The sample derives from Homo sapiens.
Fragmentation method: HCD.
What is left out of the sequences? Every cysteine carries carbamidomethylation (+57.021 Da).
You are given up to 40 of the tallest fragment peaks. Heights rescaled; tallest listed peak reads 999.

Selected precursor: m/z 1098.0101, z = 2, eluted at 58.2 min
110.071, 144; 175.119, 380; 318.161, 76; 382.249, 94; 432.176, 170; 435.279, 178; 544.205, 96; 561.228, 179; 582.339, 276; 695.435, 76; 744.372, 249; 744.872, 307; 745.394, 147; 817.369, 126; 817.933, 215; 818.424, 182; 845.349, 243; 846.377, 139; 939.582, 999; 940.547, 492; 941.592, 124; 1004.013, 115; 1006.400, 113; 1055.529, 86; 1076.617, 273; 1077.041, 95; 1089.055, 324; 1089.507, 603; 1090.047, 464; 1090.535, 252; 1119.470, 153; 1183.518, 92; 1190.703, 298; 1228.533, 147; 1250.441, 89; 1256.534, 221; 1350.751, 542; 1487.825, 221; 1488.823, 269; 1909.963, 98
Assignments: {"1089.507": "precursor-NH3^2", "175.119": "y(1)", "744.872": "y(11)^2 iso1", "582.339": "y(4)", "1076.617": "y(8)", "744.372": "y(11)^2", "845.349": "b(7)", "561.228": "b(5)", "435.279": "y(3)", "432.176": "b(4)", "110.071": "imm. H", "695.435": "y(5)"}
Putative peptide: STNEEFHCNHPFLFFIR
Conf.: 99%
Chemical formula: C101H139N27O27S | Calculated monoisotopic mass: 2194.0054 Da | Matched intensity: 33% | Backbone bonds with an ion: 9 of 16 | From protein: Serpin B3 (SERPINB3, P29508) | Precursor neutral mass: 2194.006 Da | Residues the ladder does not order: S1-E4, C8-N9, H10-F12, F15-I16